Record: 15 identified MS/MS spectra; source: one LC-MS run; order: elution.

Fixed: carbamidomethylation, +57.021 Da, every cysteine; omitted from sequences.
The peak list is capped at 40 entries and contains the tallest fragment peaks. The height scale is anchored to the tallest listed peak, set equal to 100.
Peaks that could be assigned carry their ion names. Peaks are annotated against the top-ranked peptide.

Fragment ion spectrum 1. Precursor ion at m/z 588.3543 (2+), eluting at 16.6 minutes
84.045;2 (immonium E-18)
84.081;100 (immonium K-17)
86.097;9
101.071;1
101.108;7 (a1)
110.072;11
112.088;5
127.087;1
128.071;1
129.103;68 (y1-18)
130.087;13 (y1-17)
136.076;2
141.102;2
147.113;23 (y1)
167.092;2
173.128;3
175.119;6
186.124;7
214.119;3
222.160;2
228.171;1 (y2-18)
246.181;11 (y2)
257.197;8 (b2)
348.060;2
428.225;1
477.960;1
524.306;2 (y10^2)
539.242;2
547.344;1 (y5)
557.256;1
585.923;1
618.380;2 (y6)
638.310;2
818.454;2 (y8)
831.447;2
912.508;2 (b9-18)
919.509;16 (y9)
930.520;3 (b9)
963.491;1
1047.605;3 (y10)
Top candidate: KKTEAATTVVK
ID confidence: confident
Competing matches: none close

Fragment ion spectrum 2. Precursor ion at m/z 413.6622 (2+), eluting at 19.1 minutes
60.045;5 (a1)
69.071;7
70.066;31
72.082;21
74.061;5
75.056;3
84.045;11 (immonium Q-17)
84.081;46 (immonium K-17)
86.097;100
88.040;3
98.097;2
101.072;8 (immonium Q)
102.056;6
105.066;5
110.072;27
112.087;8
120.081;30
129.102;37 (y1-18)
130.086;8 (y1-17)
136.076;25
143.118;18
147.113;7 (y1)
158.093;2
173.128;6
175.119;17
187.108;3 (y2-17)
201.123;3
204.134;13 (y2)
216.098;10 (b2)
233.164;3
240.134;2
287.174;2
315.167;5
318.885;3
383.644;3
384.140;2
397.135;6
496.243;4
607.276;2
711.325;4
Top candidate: SQCSCGK
ID confidence: probable
Competing matches: none close

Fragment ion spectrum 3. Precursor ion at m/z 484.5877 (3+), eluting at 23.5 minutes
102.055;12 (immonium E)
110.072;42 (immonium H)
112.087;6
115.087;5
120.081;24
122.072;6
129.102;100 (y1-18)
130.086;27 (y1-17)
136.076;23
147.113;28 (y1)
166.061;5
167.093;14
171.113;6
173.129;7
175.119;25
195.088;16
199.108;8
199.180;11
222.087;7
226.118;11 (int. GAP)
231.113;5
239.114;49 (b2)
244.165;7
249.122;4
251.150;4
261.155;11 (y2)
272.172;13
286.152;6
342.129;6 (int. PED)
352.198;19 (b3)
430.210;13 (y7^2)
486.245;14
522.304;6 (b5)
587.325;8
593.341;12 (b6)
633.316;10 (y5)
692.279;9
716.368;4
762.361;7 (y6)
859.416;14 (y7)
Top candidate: THLLGAPEDKENK
ID confidence: confident
Competing matches: none close

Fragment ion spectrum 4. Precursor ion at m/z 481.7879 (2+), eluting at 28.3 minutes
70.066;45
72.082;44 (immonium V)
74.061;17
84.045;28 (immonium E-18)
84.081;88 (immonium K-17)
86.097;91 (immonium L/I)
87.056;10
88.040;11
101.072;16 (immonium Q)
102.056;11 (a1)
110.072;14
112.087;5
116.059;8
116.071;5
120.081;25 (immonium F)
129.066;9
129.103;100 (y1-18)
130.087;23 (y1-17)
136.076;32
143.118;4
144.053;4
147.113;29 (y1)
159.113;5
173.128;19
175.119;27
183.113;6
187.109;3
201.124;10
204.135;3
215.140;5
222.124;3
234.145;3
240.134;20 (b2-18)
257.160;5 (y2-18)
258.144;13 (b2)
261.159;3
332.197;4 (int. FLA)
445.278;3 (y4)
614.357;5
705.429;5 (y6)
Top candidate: EKFLAVQK
ID confidence: probable
Competing matches: none close

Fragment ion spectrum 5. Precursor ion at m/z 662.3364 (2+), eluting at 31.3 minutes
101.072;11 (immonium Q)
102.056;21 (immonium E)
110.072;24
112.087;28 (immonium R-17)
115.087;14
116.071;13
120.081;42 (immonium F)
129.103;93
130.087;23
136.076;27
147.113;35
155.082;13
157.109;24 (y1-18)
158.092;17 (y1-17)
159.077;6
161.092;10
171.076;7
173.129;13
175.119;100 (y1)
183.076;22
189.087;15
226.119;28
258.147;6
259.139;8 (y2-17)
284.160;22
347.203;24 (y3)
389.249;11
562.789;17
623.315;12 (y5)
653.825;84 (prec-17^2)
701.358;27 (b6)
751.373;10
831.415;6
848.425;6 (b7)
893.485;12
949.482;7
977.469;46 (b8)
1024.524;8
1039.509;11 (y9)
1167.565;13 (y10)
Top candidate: RQLSSEFEATR
ID confidence: confident
Competing matches: none close

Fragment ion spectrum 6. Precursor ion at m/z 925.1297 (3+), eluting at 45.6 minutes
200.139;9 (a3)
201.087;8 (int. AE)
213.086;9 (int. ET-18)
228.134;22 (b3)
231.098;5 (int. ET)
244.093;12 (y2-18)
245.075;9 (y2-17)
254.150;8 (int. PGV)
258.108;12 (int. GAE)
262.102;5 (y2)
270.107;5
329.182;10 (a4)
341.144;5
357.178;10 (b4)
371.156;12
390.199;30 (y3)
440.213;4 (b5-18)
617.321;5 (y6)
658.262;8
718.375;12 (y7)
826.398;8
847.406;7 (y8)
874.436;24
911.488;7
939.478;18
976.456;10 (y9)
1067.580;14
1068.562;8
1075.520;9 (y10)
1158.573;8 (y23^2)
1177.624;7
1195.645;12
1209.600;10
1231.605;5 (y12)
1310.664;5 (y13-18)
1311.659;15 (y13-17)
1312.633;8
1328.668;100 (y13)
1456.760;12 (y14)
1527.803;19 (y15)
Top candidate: VGAETGTEGTETIAKPGVVEETGGIKQD
ID confidence: confident
Competing matches: none close

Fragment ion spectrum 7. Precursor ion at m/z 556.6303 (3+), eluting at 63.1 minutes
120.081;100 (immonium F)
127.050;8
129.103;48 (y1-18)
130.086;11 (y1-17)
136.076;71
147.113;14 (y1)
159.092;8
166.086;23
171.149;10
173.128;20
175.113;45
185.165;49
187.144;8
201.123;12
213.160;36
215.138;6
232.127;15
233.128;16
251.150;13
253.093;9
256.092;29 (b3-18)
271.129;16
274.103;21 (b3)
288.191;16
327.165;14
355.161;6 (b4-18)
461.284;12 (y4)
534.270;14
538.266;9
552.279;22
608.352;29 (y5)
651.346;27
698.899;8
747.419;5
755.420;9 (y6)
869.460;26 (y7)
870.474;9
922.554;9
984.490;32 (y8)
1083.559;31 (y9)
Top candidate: GDTVIVVDNFFTGRK
ID confidence: confident
Competing matches: none close

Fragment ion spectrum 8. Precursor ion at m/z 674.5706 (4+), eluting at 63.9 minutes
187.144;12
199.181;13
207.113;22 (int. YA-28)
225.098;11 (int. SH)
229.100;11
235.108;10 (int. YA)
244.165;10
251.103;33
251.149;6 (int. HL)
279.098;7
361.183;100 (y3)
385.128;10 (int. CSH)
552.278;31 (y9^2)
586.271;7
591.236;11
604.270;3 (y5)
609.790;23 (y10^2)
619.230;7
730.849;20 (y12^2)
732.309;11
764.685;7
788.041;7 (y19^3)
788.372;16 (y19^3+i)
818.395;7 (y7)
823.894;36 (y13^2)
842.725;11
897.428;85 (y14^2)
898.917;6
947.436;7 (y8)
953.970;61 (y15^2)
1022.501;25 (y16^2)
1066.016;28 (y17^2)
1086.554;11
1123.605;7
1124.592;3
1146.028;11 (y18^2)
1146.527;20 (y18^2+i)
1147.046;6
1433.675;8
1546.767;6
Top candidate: AVYACSHLFWLEDRETIQDGER
ID confidence: confident
Competing matches: none close

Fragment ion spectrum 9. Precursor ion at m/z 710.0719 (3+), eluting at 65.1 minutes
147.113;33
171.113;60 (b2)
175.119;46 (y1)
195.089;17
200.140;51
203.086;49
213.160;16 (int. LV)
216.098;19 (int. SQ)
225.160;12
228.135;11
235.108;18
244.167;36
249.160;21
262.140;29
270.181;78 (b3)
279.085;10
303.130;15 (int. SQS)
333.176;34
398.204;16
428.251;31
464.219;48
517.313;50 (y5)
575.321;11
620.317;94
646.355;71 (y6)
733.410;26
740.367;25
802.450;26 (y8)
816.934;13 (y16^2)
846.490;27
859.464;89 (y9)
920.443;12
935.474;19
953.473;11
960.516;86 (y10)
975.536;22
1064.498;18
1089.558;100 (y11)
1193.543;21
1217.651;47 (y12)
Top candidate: GLVLLSQSLKETGGVEAASLR
ID confidence: confident
Competing matches: none close

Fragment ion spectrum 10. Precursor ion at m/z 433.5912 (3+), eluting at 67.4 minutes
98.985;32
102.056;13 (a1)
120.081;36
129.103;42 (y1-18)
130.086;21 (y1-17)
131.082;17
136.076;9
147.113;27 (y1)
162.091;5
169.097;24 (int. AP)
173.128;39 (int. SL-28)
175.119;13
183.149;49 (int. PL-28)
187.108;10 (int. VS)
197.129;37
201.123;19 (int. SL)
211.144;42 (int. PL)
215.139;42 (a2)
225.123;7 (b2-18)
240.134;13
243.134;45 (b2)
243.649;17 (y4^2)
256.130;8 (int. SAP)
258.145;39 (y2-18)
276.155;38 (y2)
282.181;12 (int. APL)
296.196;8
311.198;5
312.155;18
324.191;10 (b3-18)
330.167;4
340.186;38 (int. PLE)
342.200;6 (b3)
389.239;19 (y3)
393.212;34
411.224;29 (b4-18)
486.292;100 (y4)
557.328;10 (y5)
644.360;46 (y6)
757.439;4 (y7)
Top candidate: ELVSLLSAPLEK
ID confidence: confident
Competing matches: none close

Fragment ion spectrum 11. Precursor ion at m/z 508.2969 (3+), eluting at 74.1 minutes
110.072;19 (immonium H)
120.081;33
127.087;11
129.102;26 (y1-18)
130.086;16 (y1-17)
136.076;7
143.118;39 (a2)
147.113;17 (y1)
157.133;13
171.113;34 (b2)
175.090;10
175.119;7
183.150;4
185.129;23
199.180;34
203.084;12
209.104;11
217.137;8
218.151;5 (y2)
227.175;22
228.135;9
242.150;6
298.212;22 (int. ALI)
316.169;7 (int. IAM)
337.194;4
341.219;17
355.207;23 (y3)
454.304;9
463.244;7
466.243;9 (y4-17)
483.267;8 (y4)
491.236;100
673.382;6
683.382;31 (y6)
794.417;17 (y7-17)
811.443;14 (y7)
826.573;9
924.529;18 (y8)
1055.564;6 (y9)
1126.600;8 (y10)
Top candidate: VALIAMLQSLQHAK
ID confidence: confident
Competing matches: none close

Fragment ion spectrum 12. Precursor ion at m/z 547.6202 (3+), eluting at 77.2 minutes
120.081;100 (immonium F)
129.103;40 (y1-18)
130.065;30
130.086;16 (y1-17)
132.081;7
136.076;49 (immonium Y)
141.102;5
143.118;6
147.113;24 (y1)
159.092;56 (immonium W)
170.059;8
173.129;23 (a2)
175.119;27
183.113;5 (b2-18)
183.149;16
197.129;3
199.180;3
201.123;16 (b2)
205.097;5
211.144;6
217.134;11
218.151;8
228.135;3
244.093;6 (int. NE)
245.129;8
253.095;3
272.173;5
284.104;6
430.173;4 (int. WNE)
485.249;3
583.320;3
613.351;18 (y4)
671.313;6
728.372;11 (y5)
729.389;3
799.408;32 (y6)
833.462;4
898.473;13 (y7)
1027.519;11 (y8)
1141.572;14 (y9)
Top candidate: LSIWNEVADFYRK
ID confidence: confident
Competing matches: none close

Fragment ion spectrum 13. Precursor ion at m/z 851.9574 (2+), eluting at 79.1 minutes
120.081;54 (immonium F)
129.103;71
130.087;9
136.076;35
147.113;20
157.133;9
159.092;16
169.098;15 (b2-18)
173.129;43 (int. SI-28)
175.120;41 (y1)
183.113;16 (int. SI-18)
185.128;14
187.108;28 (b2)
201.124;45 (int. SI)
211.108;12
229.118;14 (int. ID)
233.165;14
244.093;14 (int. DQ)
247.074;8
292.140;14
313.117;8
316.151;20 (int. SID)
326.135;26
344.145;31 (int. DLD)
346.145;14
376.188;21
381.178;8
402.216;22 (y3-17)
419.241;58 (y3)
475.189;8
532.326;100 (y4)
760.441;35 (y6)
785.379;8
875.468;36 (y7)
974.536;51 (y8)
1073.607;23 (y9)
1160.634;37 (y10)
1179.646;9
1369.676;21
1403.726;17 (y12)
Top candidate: VSIDQSVVDLDIPFR
ID confidence: confident
Competing matches: none close

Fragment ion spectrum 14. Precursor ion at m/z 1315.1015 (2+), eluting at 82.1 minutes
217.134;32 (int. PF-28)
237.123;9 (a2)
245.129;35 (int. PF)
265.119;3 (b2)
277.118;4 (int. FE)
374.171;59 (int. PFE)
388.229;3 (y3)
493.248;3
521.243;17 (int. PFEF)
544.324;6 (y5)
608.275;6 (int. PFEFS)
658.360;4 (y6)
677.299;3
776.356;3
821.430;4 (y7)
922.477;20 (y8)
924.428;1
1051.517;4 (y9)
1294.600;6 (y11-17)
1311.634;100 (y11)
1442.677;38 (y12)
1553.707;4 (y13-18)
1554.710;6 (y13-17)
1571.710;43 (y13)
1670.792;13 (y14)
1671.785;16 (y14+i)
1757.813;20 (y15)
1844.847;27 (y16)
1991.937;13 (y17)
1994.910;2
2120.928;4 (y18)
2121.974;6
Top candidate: TYPFEFSSVEMPYETYNGVNVR
ID confidence: confident
Competing matches: none close

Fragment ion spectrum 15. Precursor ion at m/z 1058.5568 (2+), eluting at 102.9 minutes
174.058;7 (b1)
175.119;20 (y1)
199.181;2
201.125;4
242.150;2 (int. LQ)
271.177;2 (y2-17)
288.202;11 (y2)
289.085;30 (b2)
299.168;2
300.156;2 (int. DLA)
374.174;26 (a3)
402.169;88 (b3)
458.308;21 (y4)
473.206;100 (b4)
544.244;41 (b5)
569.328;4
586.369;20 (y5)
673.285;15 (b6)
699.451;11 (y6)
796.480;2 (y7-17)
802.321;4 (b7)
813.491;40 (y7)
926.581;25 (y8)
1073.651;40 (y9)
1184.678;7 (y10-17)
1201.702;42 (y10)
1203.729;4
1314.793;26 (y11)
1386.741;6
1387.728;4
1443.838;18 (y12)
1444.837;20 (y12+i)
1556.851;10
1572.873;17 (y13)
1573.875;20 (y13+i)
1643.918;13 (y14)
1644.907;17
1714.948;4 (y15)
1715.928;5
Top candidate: (ac)-MDLAAEELQFLNIQGILR
ID confidence: confident
Competing matches: none close

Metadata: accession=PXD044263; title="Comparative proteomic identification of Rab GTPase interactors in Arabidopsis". The biological source of the sample is Arabidopsis thaliana. Experimental condition: strain: Col-0; material: roots; treatment: naphthyl acetic acid; dose: 5 µM; time: 3 days after treatment (17 days growth); medium: 0.3x Murashige and Skoog, 1% sucrose, liquid; extract: anti-GFP co-immunoprecipitation of crosslinked microsomes. Proteolytic enzyme: trypsin. MS instrument: Q Exactive.